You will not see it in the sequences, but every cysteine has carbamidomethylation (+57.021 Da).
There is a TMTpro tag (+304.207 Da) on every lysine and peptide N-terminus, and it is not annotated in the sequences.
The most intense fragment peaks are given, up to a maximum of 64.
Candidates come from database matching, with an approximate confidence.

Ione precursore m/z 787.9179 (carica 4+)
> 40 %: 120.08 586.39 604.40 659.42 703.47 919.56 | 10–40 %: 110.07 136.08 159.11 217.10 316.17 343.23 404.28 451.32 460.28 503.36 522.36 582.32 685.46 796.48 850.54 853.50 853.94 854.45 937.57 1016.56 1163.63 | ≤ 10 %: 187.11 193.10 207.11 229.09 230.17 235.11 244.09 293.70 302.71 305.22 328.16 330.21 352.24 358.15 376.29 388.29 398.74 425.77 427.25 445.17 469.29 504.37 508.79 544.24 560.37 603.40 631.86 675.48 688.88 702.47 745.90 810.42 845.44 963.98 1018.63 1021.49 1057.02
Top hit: VVTVFSVADGYSENNVFYGHHAK
Estimated probability: 99%
Modifications: only the fixed ones; Elemental formula: C132[13C]14H216N32[15N]4O41; Mass error: +4.8 ppm; Observed mass: 3147.642 Da
Peak annotations:
Imm-H 110.07
Imm-F 120.08
Imm-Y 136.08
int SV-28 159.11
int SV 187.11
int FS-28 207.11
int FS-18 217.10
int NN 229.09
int FS 235.11
int EN 244.09
intact tag 305.22
int NNV 328.16
y3^2 330.21
a1 376.29
y4^2 398.74
b1 404.28
y5^2 427.25
int SENN 445.17
y1 451.32
b2 503.36
y6^2 508.79
y2 522.36
y7^2 582.32
b3-18 586.39
b3 604.40
y8^2 631.86
y3 659.42
a4 675.48
b4-18 685.46
y9^2 688.88
b4 703.47
y10^2 745.90
y4 796.48
y11^2 810.42
b5 850.54
y5 853.50
y12^2 853.94
b6-18 919.56
b6 937.57
y14^2 963.98
y6 1016.56
b7-18 1018.63
y15^2 1021.49
y16^2 1057.02
y7 1163.63

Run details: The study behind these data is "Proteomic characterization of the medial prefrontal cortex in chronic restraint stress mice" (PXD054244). The sample analysed here came from Mus musculus. Sample details: material: medial prefrontal cortex. Peptides were generated by digestion with trypsin. The instrument was Orbitrap Fusion Lumos.